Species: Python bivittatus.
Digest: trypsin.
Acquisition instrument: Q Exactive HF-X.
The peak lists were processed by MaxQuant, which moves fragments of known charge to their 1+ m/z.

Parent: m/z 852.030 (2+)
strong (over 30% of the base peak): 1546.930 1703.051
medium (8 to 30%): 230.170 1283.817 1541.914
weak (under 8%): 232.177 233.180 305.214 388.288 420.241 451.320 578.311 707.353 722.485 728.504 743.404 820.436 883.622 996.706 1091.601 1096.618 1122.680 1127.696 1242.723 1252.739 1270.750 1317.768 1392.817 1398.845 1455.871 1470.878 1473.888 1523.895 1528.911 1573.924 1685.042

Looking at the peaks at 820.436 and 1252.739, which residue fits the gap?
The gap amounts to 432.303; the matching residue is lysine (K) with a TMTpro tag at residue mass 432.302.

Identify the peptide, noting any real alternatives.
(+304.21)-DGTEIK(+304.21)K(+304.21)
Match probability: 99%

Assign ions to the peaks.
* 451.320 = y1
* 883.622 = y2
* 996.706 = y3
* 1283.817 = y6
* 420.241 = b1
* 578.311 = b3
* 707.353 = b4
* 820.436 = b5
* 1252.739 = b6
* 1703.051 = precursor
* 305.214 = intact tag

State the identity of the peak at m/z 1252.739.
m/z 1252.739 is labelled b6, which refers to the first 6 residues (DGTEIK), charge 1+.

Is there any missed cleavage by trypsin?
Count: 1. Location: after K6.

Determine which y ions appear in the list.
y1, y2, y3 and y6.